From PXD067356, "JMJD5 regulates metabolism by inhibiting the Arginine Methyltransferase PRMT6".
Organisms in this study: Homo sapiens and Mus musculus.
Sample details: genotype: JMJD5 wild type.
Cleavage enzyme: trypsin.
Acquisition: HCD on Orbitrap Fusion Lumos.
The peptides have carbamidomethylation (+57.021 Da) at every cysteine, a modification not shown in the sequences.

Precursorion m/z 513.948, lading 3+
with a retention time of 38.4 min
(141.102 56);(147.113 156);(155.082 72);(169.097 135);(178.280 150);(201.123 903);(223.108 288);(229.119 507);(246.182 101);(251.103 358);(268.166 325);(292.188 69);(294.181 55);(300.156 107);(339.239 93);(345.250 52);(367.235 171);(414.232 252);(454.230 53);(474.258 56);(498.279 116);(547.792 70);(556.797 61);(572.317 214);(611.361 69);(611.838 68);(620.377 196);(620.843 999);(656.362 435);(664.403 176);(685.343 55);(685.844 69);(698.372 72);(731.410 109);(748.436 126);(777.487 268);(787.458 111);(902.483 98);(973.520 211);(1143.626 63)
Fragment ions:
y1+ +K: 147.113
y2+ +F: 294.181
y6+: 787.458
y7+ +D: 902.483
y8+ +A: 973.520
y10+ +GI: 1143.626
y10++: 572.317
y11++ +P: 620.843
y11+++: 414.232
y12++ +A: 656.362
b2+ +DL: 229.119
b3+ +A: 300.156
b5+ +PG: 454.230
y11-H2O++: 611.838
a2+: 201.123
internal-AP-CO: 141.102
internal-PG: 155.082
internal-AP: 169.097
internal-PGI: 268.166
Best match: DLAPGIADSLRHFK (prob. 0.99)
Molecular formula: C69H110N20O20 | Calculated monoisotopic mass: 1538.8205 Da | Explained intensity: 64% | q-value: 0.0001 | Protein: DNA-directed RNA polymerase I subunit RPA2 (POLR1B, Q9H9Y6) | Residues: 569-582 | Neutral mass: 1538.822 Da | Order taken from the database: D1-L2, S9-H12